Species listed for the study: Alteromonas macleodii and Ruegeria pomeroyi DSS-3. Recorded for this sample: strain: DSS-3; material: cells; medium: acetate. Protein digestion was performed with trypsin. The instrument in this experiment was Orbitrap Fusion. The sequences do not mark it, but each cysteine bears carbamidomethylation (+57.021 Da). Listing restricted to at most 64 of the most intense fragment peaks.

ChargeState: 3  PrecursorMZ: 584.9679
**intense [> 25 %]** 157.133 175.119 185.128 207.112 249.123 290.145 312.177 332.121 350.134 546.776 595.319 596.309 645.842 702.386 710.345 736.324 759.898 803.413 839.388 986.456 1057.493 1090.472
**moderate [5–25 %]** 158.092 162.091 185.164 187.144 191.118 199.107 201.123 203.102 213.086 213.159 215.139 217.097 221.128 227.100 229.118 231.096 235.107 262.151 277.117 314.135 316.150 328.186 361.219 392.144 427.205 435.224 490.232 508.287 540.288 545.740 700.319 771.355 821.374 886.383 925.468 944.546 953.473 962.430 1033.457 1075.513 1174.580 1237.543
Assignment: FSDLVVLSRPYGEDR, 99%
Calculated monoisotopic mass: 1751.8842 Da
Error: -1.4 ppm
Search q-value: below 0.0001
Observed mass: 1751.882 Da
Fragment ions: 596.31 is y10^2+; 175.12 is y1; 645.84 is y11^2+; 759.90 is y13^2+; 803.41 is y14^2+; 350.13 is b3; 207.11 is a2; 702.39 is y12^2+; 290.15 is y2; 332.12 is b3-H2O; 736.32 is y6; 546.78 is y9^2+; 235.11 is b2; 201.12 is int(LS); 316.15 is int(SDL); 229.12 is int(DL); 962.43 is y8-NH3; 490.23 is y8^2+; 1075.51 is y9-NH3; 185.16 is int(LV-CO); 328.19 is int(DLV); 213.16 is int(LV); 217.10 is b2-H2O; 1174.58 is y10-NH3; 158.09 is y1-NH3
Probable co-eluting peptide: LAFEDSFVSR/2 at m/z 585.79, with 185.13 is b2; 262.15 is y2; 361.22 is y3; 508.29 is y4; 595.32 is y5; 710.35 is y6; 839.39 is y7; 986.46 is y8; 1057.49 is y9